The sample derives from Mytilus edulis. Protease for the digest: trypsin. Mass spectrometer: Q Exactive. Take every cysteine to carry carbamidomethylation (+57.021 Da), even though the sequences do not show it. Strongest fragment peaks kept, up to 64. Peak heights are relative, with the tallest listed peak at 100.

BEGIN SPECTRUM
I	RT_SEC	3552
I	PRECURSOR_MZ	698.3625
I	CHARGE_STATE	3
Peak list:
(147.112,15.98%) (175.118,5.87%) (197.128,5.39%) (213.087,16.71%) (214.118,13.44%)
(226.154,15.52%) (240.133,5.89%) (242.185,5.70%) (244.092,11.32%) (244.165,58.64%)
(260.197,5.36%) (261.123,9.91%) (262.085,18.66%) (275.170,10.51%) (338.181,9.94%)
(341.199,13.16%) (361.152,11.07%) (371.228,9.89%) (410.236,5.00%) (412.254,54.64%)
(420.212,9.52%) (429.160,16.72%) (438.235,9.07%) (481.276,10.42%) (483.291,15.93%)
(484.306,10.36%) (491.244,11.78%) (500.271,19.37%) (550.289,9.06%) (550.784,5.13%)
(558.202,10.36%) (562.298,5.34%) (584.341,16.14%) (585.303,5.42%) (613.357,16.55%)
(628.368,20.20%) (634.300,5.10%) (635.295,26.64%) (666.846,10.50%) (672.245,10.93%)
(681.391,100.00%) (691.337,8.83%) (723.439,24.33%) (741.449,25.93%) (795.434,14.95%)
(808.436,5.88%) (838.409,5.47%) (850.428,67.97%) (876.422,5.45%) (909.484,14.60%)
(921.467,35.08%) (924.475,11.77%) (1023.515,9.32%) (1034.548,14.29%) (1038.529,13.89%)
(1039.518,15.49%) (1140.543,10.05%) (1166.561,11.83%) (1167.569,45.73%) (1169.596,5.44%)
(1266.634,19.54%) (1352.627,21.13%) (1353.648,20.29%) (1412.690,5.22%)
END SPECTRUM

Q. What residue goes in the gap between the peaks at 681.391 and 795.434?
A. Subtraction gives 114.043, which matches the residue mass of asparagine (N) (114.043).

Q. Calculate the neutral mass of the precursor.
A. The neutral mass is 2092.066 Da, from (m/z − 1.00728) × 3.

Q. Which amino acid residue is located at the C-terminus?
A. Lysine (K)

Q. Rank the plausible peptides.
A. KEELKIPDTDENPTAPAPK
ID confidence: 99%
Could also be: -

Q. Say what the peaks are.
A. 147.112 [y1] | 213.087 [int PD] | 226.154 [y2-H2O] | 240.133 [b2-H2O] | 242.185 [int LK] | 244.092 [int EN] | 244.165 [y2] | 341.199 [y7²⁺] | 371.228 [b6²⁺] | 412.254 [y4] | 429.160 [int PDTD] | 438.235 [int PTAPA] | 483.291 [y5] | 500.271 [b4] | 558.202 [int PDTDE] | 584.341 [y6] | 585.303 [b10²⁺] | 628.368 [b5] | 672.245 [int PDTDEN] | 681.391 [y7] | 723.439 [b6-H2O] | 741.449 [b6] | 795.434 [y8] | 924.475 [y9] | 1140.543 [y11] | 1169.596 [b10] | 1352.627 [y13] | 1412.690 [b12]

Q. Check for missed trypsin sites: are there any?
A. 2, namely after K1 and K5.

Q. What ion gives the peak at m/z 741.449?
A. Assignment for m/z 741.449: b6, i.e. the first 6 residues (KEELKI), charge 1+.

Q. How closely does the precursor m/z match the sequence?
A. The error is -1.5 ppm, given a calculated m/z of 698.3635.